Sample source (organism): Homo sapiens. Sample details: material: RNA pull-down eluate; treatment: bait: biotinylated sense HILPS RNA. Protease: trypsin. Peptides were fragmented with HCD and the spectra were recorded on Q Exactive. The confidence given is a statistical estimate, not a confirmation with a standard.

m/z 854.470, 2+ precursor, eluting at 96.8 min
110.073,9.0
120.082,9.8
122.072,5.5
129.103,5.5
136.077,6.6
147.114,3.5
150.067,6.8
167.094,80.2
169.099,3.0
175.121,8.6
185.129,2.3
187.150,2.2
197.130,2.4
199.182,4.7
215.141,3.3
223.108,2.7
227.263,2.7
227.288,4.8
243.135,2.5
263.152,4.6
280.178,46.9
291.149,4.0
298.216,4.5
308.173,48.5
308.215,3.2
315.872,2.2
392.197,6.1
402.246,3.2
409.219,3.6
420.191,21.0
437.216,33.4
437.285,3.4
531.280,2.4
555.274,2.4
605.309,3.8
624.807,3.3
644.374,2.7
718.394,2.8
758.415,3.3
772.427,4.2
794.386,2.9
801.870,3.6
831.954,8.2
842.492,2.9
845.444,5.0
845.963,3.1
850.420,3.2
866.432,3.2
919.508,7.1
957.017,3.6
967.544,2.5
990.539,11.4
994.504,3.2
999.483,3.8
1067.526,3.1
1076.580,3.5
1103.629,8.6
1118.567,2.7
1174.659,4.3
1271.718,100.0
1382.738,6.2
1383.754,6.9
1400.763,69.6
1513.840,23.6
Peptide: H[Carbamidomethyl]LEPALAFQLELNR
ID confidence: tentative
Not ruled out: [Carbamidomethyl]-HLEPALAFQLELNR (speculative)
The doubt is over which residue is modified.
Observed mass: 1706.925 Da
Peak identities under the best match:
110.073,9.0 immonium H
120.082,9.8 immonium F
122.072,5.5 none
129.103,5.5 none
136.077,6.6 none
147.114,3.5 none
150.067,6.8 none
167.094,80.2 a1
169.099,3.0 int. PA
175.121,8.6 y1
185.129,2.3 int. AL
187.150,2.2 none
197.130,2.4 none
199.182,4.7 none
215.141,3.3 int. LE-CO
223.108,2.7 none
227.263,2.7 none
227.288,4.8 none
243.135,2.5 int. LE
263.152,4.6 none
280.178,46.9 a2
291.149,4.0 none
298.216,4.5 none
308.173,48.5 b2
308.215,3.2 none
315.872,2.2 none
392.197,6.1 none
402.246,3.2 y3
409.219,3.6 a3
420.191,21.0 none
437.216,33.4 b3
437.285,3.4 none
531.280,2.4 y4
555.274,2.4 none
605.309,3.8 b5
624.807,3.3 none
644.374,2.7 y5
718.394,2.8 b6
758.415,3.3 b13-H2O(2+)
772.427,4.2 y6
794.386,2.9 none
801.870,3.6 none
831.954,8.2 none
842.492,2.9 none
845.444,5.0 p-H2O(2+)
845.963,3.1 p-NH3(2+)
850.420,3.2 none
866.432,3.2 none
919.508,7.1 y7
957.017,3.6 none
967.544,2.5 none
990.539,11.4 y8
994.504,3.2 none
999.483,3.8 none
1067.526,3.1 none
1076.580,3.5 none
1103.629,8.6 y9
1118.567,2.7 none
1174.659,4.3 y10
1271.718,100.0 y11
1382.738,6.2 y12-H2O
1383.754,6.9 y12-NH3
1400.763,69.6 y12
1513.840,23.6 y13